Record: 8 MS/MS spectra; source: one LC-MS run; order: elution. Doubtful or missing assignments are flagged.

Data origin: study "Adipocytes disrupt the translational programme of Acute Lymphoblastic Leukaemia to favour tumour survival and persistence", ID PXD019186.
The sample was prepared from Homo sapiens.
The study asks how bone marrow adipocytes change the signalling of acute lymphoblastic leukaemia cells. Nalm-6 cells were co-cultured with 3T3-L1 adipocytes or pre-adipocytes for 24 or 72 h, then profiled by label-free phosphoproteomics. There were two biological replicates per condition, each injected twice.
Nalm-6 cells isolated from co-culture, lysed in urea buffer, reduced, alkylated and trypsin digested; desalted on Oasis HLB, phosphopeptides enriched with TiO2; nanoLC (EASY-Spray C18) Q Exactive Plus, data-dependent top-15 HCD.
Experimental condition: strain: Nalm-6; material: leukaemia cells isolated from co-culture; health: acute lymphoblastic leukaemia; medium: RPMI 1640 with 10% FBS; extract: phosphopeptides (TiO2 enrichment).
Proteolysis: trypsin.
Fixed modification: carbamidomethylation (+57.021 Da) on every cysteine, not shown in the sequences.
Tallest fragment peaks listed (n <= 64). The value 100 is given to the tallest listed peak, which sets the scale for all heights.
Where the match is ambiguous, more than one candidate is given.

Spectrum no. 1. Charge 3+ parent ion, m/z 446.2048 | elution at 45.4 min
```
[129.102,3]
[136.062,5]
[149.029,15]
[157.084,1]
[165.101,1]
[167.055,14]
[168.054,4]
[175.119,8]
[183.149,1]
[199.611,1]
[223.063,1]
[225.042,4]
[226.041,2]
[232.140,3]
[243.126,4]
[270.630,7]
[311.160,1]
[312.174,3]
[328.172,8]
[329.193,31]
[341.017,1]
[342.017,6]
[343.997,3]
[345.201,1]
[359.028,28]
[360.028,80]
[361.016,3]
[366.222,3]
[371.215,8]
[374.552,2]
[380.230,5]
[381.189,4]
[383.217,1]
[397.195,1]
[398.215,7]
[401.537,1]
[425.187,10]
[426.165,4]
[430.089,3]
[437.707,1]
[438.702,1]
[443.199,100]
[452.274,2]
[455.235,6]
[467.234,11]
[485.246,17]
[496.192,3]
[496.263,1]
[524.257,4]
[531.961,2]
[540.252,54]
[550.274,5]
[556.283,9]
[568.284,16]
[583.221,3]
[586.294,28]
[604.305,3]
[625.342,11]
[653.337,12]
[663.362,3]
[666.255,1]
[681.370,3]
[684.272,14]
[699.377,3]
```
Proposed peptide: RGNDPLTSS(+79.97)PGR
How sure: secure
Modified residues: phosphorylation on S9
Molecular formula: C50H86N19O22P
Precursor neutral mass: 1335.593 Da
Order not shown by the fragments: R1-N3
Assignments: 165.101: y3++ | 175.119: y1+ | 199.611: y4-H3PO4++ | 232.140: y2+ | 243.126: y5-H3PO4++ | 270.630: b5++ | 328.172: b3+ | 329.193: y3+ | 398.215: y4-H3PO4+ | 425.187: b4-H2O+ | 438.702: y8-H2O++ | 443.199: b4+ | 485.246: y5-H3PO4+ | 496.192: y4+ | 540.252: b5+ | 583.221: y5+ | 586.294: y6-H3PO4+ | 625.342: a6+ | 653.337: b6+ | 666.255: y6-H2O+ | 684.272: y6+ | 699.377: y7-H3PO4+

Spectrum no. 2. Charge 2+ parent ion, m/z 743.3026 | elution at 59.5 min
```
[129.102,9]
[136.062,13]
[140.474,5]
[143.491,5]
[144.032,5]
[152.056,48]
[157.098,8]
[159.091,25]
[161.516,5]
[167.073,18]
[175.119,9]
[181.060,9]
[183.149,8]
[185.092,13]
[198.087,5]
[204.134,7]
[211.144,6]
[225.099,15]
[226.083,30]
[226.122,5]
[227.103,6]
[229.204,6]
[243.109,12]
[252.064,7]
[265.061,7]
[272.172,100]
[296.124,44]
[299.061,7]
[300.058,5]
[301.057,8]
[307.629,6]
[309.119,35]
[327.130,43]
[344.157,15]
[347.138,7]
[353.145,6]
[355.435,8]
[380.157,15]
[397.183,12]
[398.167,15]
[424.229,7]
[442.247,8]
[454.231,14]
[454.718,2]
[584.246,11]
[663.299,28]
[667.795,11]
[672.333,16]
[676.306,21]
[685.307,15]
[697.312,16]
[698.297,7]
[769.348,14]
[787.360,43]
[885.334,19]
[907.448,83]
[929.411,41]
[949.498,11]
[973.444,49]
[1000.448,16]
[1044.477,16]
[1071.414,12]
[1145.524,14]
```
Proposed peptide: QNTAWDTETS(+79.97)PR
How sure: probable
Alternative assignments: QNTAWDTET(+79.97)SPR - outside chance
Modified residues: phosphorylation on S10
Molecular formula: C58H89N18O26P
Precursor neutral mass: 1484.591 Da
Order not shown by the fragments: Q1-N2, D6-S10
Assignments, taking the likeliest candidate: 159.091: imm. W | 175.119: y1+ | 225.099: b2-H2O+ | 226.083: b2-NH3+ | 243.109: b2+ | 265.061: S(+79.97)P internal | 272.172: y2+ | 327.130: b3-NH3+ | 344.157: b3+ | 397.183: b4-H2O+ | 398.167: b4-NH3+ | 584.246: b5-NH3+ | 672.333: y6-H3PO4+ | 787.360: y7-H3PO4+ | 885.334: y7+ | 973.444: y8-H3PO4+ | 1044.477: y9-H3PO4+ | 1071.414: y8+ | 1145.524: y10-H3PO4+

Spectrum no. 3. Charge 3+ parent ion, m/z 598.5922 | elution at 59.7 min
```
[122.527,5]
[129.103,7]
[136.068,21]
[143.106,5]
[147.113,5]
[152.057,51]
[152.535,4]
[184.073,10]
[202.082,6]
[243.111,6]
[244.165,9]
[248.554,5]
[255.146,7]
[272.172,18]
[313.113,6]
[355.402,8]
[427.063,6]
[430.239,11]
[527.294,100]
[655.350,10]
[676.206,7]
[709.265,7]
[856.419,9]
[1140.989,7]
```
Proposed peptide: NSPNNMS(+79.97)LSNQPGTPR
How sure: uncertain
Alternative assignments: NS(+79.97)PNNMSLSNQPGTPR - outside chance; NSPNNMSLS(+79.97)NQPGTPR - outside chance
Precursor neutral mass: 1792.755 Da
Assignments, taking the likeliest candidate: 184.073: b2-H2O+ | 202.082: b2+ | 255.146: y2-NH3+ | 272.172: y2+ | 430.239: y4+ | 527.294: y5+ | 655.350: y6+ | 856.419: y8+

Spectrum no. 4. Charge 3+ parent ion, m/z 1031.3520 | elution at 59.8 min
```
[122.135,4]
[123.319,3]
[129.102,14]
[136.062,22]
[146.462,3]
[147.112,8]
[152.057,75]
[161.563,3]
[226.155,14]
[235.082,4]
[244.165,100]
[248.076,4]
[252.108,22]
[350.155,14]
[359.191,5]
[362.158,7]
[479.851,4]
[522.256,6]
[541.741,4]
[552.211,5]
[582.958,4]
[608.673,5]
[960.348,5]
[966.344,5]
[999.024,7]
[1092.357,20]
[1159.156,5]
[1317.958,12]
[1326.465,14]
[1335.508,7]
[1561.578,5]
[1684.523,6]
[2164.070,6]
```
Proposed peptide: HNQGDS(+79.97)DDDVEETHPMDGNDS(+79.97)DYDPK
How sure: uncertain
Alternative assignments: HNQGDSDDDVEET(+79.97)HPMDGNDS(+79.97)DYDPK - outside chance
Precursor neutral mass: 3091.034 Da
Assignments, taking the likeliest candidate: 129.102: y1-H2O+ | 147.112: y1+ | 226.155: y2-H2O+ | 235.082: b2-NH3+ | 244.165: y2+ | 252.108: b2+ | 359.191: y3+ | 362.158: b3-H2O+ | 522.256: y4+ | 552.211: b5+ | 1335.508: y12-H3PO4+ | 1561.578: b14-H3PO4+

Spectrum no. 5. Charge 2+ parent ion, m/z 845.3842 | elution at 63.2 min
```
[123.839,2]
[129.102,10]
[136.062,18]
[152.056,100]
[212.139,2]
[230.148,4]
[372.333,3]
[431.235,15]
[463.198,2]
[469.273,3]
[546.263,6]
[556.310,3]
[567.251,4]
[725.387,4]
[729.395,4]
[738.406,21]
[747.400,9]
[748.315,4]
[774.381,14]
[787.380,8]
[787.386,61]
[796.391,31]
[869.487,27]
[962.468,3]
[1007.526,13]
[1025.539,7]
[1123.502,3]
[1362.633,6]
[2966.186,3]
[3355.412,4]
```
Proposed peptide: KTS(+79.97)AVSS(+79.97)PLLDQQR
How sure: probable
Modified residues: phosphorylation on S3 and phosphorylation on S7
Molecular formula: C64H114N20O29P2
Precursor neutral mass: 1688.754 Da
Order not shown by the fragments: K1-T2, S3-V5, S6-S7, P8-L10, Q12-R14
Assignments: 212.139: b2-H2O+ | 230.148: b2+ | 431.235: y3+ | 469.273: b5-H3PO4+ | 546.263: y4+ | 556.310: b6-H3PO4+ | 567.251: b5+ | 796.391: precursor-H3PO4++ | 869.487: y7+ | 1025.539: y9-H3PO4+ | 1123.502: y9+ | 1362.633: y12-H3PO4+

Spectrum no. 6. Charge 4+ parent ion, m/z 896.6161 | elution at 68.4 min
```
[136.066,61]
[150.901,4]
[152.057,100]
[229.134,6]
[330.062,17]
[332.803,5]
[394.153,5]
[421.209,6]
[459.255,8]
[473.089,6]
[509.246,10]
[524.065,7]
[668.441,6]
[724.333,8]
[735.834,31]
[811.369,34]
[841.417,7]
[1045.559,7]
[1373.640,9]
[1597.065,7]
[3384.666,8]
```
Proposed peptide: QGGYSQSNYNS(+79.97)PGSGQNYSGPPSSYQSSQGGYGR
How sure: outside chance
Alternative assignments: QGGY(+79.97)SQSNYNSPGSGQNYSGPPSSYQSSQGGYGR - outside chance; QGGYSQSNY(+79.97)NSPGSGQNYSGPPSSYQSSQGGYGR - outside chance; QGGYSQSNYNSPGSGQNY(+79.97)SGPPSSYQSSQGGYGR - outside chance
Precursor neutral mass: 3582.435 Da
Assignments, taking the likeliest candidate: 509.246: y5+ | 724.333: y7+ | 735.834: y14++ | 811.369: y8+

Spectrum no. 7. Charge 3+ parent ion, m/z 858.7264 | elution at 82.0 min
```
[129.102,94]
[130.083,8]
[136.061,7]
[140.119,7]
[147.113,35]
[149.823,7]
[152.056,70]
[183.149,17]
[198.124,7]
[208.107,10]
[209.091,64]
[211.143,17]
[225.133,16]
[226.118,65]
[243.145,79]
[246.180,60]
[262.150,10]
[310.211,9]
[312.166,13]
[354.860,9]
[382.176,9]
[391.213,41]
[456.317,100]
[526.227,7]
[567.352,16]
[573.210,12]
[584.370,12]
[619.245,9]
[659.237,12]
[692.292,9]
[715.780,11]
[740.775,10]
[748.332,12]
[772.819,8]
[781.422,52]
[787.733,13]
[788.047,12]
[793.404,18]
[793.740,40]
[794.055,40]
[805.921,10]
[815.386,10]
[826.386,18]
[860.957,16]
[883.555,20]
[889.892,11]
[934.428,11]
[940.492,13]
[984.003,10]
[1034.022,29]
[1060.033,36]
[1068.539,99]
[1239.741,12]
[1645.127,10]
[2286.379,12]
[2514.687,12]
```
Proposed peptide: NKS(+79.97)TSSAMS(+79.97)GSHQDLSVIQPIVK
How sure: uncertain
Alternative assignments: NKS(+79.97)TSSAMSGS(+79.97)HQDLSVIQPIVK - outside chance
Precursor neutral mass: 2573.157 Da
Assignments, taking the likeliest candidate: 129.102: y1-H2O+ | 147.113: y1+ | 225.133: b2-H2O+ | 226.118: b2-NH3+ | 243.145: b2+ | 246.180: y2+ | 310.211: PIV internal | 312.166: b3-H3PO4+ | 456.317: y4+ | 567.352: y5-NH3+ | 584.370: y5+ | 619.245: b12-H3PO4++ | 740.775: b14-H3PO4++ | 860.957: y16-H3PO4++ | 883.555: y8+ | 1034.022: y20-H3PO4++ | 1239.741: y11+

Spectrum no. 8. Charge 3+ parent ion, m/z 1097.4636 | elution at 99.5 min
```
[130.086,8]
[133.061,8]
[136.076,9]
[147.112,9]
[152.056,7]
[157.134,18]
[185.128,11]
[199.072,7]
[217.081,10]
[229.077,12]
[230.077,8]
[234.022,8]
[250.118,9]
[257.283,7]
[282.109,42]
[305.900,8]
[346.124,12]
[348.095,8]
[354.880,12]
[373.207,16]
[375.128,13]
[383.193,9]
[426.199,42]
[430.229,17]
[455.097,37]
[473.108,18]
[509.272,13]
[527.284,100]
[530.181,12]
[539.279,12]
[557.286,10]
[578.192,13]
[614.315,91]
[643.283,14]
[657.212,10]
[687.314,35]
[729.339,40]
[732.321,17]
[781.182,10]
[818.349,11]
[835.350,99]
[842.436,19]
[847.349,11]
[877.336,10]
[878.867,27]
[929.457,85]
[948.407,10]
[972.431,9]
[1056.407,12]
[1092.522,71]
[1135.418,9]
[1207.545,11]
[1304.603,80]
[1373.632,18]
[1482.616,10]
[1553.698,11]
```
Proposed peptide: ALSEEMADTLEEGSASPTS(+79.97)PDYSLDSPGPEK
How sure: secure
Modified residues: phosphorylation on S19
Molecular formula: C134H209N32O60PS
Precursor neutral mass: 3289.369 Da
Order not shown by the fragments: A1-L2, S3-A7, T9-A15, P17-S19, S23-L24, P29-E30
Assignments: 130.086: y1-NH3+ | 136.076: imm. Y | 147.112: y1+ | 157.134: a2+ | 185.128: b2+ | 199.072: SE-H2O internal | 217.081: SE internal | 346.124: SEE internal | 373.207: y3+ | 383.193: b4-H2O+ | 430.229: y4+ | 509.272: y5-H2O+ | 527.284: y5+ | 614.315: y6+ | 687.314: y13-H3PO4++ | 729.339: y7+ | 732.321: b7+ | 835.350: y15++ | 847.349: b8+ | 878.867: y16++ | 929.457: y9+ | 1092.522: y10+ | 1207.545: y11+ | 1304.603: y12+ | 1373.632: y13-H3PO4+